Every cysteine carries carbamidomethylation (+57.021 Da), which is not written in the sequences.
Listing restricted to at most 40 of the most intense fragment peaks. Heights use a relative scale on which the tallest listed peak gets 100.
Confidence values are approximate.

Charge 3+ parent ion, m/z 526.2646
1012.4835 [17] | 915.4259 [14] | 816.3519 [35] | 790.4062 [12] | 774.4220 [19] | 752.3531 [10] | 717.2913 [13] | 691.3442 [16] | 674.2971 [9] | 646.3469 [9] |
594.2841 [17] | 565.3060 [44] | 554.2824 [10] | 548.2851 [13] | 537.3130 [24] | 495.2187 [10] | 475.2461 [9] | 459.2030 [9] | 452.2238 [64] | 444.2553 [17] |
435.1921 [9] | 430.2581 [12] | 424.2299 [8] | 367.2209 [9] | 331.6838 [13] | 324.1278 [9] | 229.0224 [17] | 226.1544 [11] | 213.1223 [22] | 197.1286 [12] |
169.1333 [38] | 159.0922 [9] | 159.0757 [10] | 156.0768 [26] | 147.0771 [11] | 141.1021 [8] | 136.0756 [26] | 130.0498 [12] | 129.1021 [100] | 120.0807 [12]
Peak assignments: 459.2030: y4+, 717.2913: y6+ +EE, 816.3519: y7+ +V, 915.4259: y8+ +V, 1012.4835: y9+ +P, 452.2238: b4+, 565.3060: b5+ +I, 331.6838: b6++ +P, 159.0757: y2-CH4SO+, 752.3531: y7-CH4SO+, 554.2824: y10-H2O++, 435.1921: b4-NH3+, 548.2851: b5-NH3+, 424.2299: a4+, 537.3130: a5+, 324.1278: int. DAH, 495.2187: int. VEEH, 691.3442: int. PVVEEH
Plausible peptides:
1) KDAHIPVVEEHVM(ox)G (prob. 0.90)
Mods: oxidation on M13
Elemental formula: C68H109N19O22S
Precursor error: +0.3 ppm
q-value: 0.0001
Precursor neutral mass: 1575.772 Da

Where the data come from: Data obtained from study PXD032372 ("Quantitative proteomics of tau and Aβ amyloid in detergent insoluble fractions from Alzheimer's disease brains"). The sample is from Homo sapiens. The sample: material: frontal cortex; clinical group: Alzheimer's disease. Digestion enzyme: Lys-N. Peptides were fragmented with HCD and the spectra were recorded on Orbitrap Eclipse.